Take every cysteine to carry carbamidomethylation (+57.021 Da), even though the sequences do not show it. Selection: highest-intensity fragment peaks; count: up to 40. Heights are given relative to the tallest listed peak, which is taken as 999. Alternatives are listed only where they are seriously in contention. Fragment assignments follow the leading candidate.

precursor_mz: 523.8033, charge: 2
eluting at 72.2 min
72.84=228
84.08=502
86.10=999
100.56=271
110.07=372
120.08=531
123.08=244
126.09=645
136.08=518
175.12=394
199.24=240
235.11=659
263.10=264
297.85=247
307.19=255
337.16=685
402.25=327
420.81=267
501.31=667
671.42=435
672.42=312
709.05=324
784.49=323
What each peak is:
86.10,immonium L/I
501.31,y4+
235.11,a2+
126.09,immonium K(ac)-NH3
120.08,immonium F
671.42,y5+
175.12,y1+
402.25,y3+
784.49,y6+
263.10,b2+
Rank 1: DFLK[Acetyl]VLNR
Posterior probability: 0.99
Runners-up: none in contention
Chemical formula: C48H79N13O13; Theoretical neutral mass: 1045.5920 Da; Share of listed intensity explained: 54%; Backbone bonds with an ion: 5 of 7; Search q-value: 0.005; From protein: Actin-related protein 2/3 complex subunit 2 (ARPC2, O15144); Residues: 272-279; Organism: Homo sapiens; Precursor neutral mass: 1045.592 Da; Peptide ends: one end was not made by the enzyme; Order not fixed by the main ion series: D1-F2, L6-N7

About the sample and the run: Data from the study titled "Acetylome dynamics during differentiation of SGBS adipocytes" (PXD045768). Species of origin: Homo sapiens. Experimental condition: strain: SGBS; material: differentiating adipocytes (cells); treatment: adipogenic differentiation; extract: acetyl-lysine immunoaffinity enriched peptides. The digesting enzyme was trypsin. These spectra were measured on Q Exactive HF.